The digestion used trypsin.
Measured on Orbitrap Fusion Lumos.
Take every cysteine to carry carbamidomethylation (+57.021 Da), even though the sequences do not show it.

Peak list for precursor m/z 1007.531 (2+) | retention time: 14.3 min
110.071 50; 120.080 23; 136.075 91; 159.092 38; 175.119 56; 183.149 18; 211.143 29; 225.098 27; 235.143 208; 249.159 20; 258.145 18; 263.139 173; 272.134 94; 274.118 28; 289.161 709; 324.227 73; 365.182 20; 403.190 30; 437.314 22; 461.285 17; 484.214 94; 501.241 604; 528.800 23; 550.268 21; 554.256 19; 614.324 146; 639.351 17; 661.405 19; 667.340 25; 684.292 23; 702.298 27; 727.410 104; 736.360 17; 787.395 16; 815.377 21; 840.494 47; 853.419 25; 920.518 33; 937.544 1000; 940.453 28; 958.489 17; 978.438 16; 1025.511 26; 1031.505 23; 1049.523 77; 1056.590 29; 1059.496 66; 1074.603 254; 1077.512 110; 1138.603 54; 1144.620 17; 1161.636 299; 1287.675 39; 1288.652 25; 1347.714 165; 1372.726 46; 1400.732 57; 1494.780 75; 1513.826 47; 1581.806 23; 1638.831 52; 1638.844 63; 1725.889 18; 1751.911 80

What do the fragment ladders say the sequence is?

The precursor m/z of 1007.531 at charge 2+ translates to a neutral mass of 2013.047 Da.

y ions, from the C-terminus, starting at water plus a proton (19.018):
y1 175.119: +156.101 = R
y2 289.161: +114.042 = N
y4 501.241: +212.080 = a gap, perhaps D + P
y5 614.324: +113.083 = L/I
y6 727.410: +113.086 = L/I
y7 840.494: +113.084 = L/I
y8 937.544: +97.050 = P
y9 1074.603: +137.059 = H
y10 1161.636: +87.033 = S
y11 1347.714: +186.078 = W
y12 1494.780: +147.066 = F
y13 1581.806: +87.026 = S
y14 1638.844: +57.038 = G
y15 1751.911: +113.067 = L/I
Remaining mass between the last y ion and MH+: 262.14 = a gap, perhaps V + Y

Here is the b series, read from the N-terminus and starting from a proton (1.007):
b2 263.139: +262.132 = a gap, perhaps V + Y
b? 667.340: +404.201 = an unassigned stretch
b? 853.419: +186.079 = W
b? 940.453: +87.034 = S
b? 1077.512: +137.059 = H
b? 1400.732: +323.220 = an unassigned stretch
b? 1513.826: +113.094 = L/I
b? 1725.889: +212.063 = a gap, perhaps D + P
Last b ion to whole peptide (MH+, less water): 270.16 = a gap, perhaps N + R

So far the sequence reads [gap 262.132]LGSFWSHPLLL[gap 212.063]NR, with masses in place of the unread parts. L stands for leucine or isoleucine, which have the same mass.

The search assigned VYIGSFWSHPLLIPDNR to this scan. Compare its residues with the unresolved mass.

The gap of 262.132 is VY, calculated 262.132.
The gap of 212.063 is PD, calculated 212.080.
Whole peptide: calculated 2013.047 Da, measured 2013.047.

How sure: 99%
Matched peaks:
m/z 110.071: Imm-H
m/z 120.080: Imm-F
m/z 136.075: Imm-Y
m/z 159.092: Imm-W
m/z 175.119: y1
m/z 183.149: int(PL-CO)
m/z 211.143: int(PL)
m/z 225.098: int(SH)
m/z 235.143: a2
m/z 258.145: int(IGS)
m/z 263.139: b2
m/z 272.134: y2-NH3
m/z 274.118: int(WS)
m/z 289.161: y2
m/z 324.227: int(PLL)
m/z 437.314: int(PLLI)
m/z 461.285: int(HPLL)
m/z 484.214: y4-NH3
m/z 501.241: y4
m/z 528.800: y9-H2O 2+
m/z 614.324: y5
m/z 639.351: a6
m/z 667.340: b6
m/z 727.410: y6
m/z 840.494: y7
m/z 853.419: b7
m/z 920.518: y8-NH3
m/z 937.544: y8
m/z 940.453: b8
m/z 1049.523: a9
m/z 1056.590: y9-H2O
m/z 1059.496: b9-H2O
m/z 1074.603: y9
m/z 1077.512: b9
m/z 1144.620: y10-NH3
m/z 1161.636: y10
m/z 1347.714: y11
m/z 1400.732: b12
m/z 1494.780: y12
m/z 1513.826: b13
m/z 1581.806: y13
m/z 1638.844: y14
m/z 1725.889: b15
m/z 1751.911: y15